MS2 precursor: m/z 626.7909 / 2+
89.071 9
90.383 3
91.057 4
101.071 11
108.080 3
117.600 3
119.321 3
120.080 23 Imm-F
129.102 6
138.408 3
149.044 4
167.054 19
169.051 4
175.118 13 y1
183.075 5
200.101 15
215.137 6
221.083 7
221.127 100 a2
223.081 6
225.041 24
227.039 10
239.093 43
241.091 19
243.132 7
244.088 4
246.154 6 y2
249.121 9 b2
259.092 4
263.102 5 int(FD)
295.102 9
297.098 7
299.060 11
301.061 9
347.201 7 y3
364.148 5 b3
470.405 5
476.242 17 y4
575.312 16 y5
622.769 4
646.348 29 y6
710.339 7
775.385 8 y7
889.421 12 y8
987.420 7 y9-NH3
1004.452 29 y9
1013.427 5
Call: TFDNEAVETAR
Estimated probability: 99%
Mods: none
Chemical formula: C52H81N15O21
Calculated mass: 1251.5731 Da
Precursor mass error: -4.7 ppm
Matched intensity: 50%
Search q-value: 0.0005
Protein match: Putative Helicase (NITMOv2_3343, A0A0K2GFK9)
Location: 900-910
Taxon: Nitrospira moscoviensis
Order taken from the database: T1-F2

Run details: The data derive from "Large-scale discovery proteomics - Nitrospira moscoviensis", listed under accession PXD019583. This sample is of Nitrospira moscoviensis origin. The sample: run type: fraction series; strain: M-1; genome: NZ_CP011801.1; material: cells; medium: NOB mineral salts medium with nitrite; setting: membrane bioreactor, steady state; extract: soluble protein fraction, high pH reversed-phase fractionated; fraction: high pH fraction 1. Enzymatic digestion was performed using trypsin. Mass spectrometer: Q Exactive.